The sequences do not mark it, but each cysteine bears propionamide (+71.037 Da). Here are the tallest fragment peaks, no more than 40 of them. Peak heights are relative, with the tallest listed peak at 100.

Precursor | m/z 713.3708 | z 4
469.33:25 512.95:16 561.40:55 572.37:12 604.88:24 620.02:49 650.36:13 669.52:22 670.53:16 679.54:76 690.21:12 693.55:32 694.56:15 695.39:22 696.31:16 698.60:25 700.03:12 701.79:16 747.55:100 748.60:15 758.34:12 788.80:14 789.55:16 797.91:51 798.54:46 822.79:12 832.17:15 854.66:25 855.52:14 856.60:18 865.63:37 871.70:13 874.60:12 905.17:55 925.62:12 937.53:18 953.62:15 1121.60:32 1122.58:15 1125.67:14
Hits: {"LVALEDGGTSVTITGDISPSPSYVSLGSK": 0.90}
Molecular formula: C124H204N30O46
Monoisotopic mass: 2849.4546 Da
Error: -0.2 ppm
Neutral mass: 2849.454 Da
Assigned peaks:
469.33 25 y9^2
512.95 16 ?
561.40 55 y11^2
572.37 12 y6-H2O or b12^2
604.88 24 y12^2
620.02 49 ?
650.36 13 ?
669.52 22 ?
670.53 16 ?
679.54 76 b14^2
690.21 12 ?
693.55 32 ?
694.56 15 ?
695.39 22 ?
696.31 16 ?
698.60 25 b7
700.03 12 ?
701.79 16 ?
747.55 100 y15^2
748.60 15 ?
758.34 12 ?
788.80 14 ?
789.55 16 ?
797.91 51 y16^2
798.54 46 ?
822.79 12 ?
832.17 15 ?
854.66 25 y17^2
855.52 14 ?
856.60 18 b9
865.63 37 b18^2
871.70 13 ?
874.60 12 ?
905.17 55 y18^2
925.62 12 b10-H2O
937.53 18 y9
953.62 15 ?
1121.60 32 y11
1122.58 15 y11 13C
1125.67 14 b12-H2O

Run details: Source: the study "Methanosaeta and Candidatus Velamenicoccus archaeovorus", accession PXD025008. Conditions of this sample: run type: fraction series; organism: Methanosaeta and Candidatus Velamenicoccus archaeovorus (enrichment culture); material: cells; medium: methanogenic medium with limonene as carbon source; extract: 10 000 S pellet (10kS cells); fraction: gel slice 02. Protein cleavage by trypsin. Tandem mass spectra were obtained on LTQ Orbitrap Velos by means of CID fragmentation. The fragment scans are low resolution (about ±0.5 m/z).